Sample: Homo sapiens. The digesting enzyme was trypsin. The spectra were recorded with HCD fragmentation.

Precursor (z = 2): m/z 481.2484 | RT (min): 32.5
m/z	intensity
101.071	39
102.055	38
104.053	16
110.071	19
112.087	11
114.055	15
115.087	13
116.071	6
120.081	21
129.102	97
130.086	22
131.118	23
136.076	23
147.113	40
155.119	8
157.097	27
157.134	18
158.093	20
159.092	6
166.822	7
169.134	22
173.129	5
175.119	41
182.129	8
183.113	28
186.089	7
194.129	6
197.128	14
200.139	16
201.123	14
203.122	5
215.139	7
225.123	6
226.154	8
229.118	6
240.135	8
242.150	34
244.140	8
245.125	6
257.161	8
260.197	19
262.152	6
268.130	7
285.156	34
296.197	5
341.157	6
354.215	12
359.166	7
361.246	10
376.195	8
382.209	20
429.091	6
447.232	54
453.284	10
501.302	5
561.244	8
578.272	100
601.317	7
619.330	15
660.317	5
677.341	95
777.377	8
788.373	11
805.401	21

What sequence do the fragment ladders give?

The precursor appears at m/z 481.2484 with charge 2+; its neutral mass is 960.482 Da.

With water plus a proton (19.018) as the starting point, the y ladder from the C-terminus reads:
y1 175.119: +156.101 = R
y2 262.152: +87.033 = S
y3 376.195: +114.043 = N
y4 447.232: +71.037 = A
y5 578.272: +131.040 = M
y6 677.341: +99.069 = V
y7 805.401: +128.060 = Q
MH+ - last y ion: 156.09 = perhaps R, or G + V (order unknown)

In the b series, reading runs from the N-terminus and begins at a proton (1.007):
b? 157.097: +156.090 = perhaps R, or G + V (order unknown)
b? 285.156: +128.059 = Q

Putting the steps together: {156.090}QVMANSR. This is not a full sequence.

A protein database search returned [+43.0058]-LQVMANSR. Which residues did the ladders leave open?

[+43.0058]-L weighs 156.090, for the gap of 156.090.
Calculated mass 960.481 Da; observed 960.482 Da.

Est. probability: 99%
Ion assignments:
578.272	y5
129.102	a1
677.341	y6
447.232	y4
175.119	y1
101.071	imm(Q)
285.156	b2
157.097	b1
805.401	y7
158.093	y1-NH3
104.053	imm(M)
788.373	y7-NH3
112.087	imm(R-NH3)
244.140	y2-H2O
561.244	y5-NH3
257.161	a2
376.195	y3
359.166	y3-NH3
186.089	internal AN
268.130	b2-NH3
262.152	y2
245.125	y2-NH3
660.317	y6-NH3